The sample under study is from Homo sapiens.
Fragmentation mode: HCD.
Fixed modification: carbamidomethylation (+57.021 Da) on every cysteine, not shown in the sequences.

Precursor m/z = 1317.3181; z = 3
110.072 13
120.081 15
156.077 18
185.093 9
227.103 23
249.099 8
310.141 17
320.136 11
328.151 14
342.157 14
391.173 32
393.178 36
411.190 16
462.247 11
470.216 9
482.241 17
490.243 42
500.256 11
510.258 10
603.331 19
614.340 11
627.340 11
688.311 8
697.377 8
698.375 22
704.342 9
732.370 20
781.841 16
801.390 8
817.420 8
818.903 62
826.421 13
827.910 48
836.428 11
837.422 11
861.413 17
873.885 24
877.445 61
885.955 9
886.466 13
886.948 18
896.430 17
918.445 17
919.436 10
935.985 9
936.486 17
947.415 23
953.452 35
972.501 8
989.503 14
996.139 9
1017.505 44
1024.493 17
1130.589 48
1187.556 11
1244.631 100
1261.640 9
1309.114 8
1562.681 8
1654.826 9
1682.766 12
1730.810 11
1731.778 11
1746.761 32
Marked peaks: 156.077 (y1 +H), 342.157 (y2 +W), 470.216 (y3 +Q), 896.430 (y7), 953.452 (y8 +G), 1024.493 (y9 +A), 1187.556 (y10 +Y), 249.099 (b2-H2O), 320.136 (b3-H2O), 391.173 (b4-H2O), 490.243 (b5-H2O), 603.331 (b6-H2O), 732.370 (b7-H2O), 861.413 (b8-H2O), 918.445 (b9-H2O), 1017.505 (b10-H2O), 1130.589 (b11-H2O), 1244.631 (b12-H2O), 886.948 (b17-NH3 2+), 935.985 (b18-H2O 2+), 936.486 (b18-NH3 2+), 185.093 (int. PS), 227.103 (int. PE), 310.141 (int. PET-H2O), 328.151 (int. PET), 627.340 (int. PETTVV), 110.072 (H immonium), 120.081 (F immonium)
Proposed peptide: Q[+0.9840]HAAVLEEGVLNPETTVVAIFPSPMMYAGPTEVQWH
Est. probability: 0.40
Not ruled out: QHAAVLEEGVLNPETTVVAIFPSPMMYAGPTEVQWH picked at isotope +1 (0.15); something else (0.45)
Neutral mass: 3948.932 Da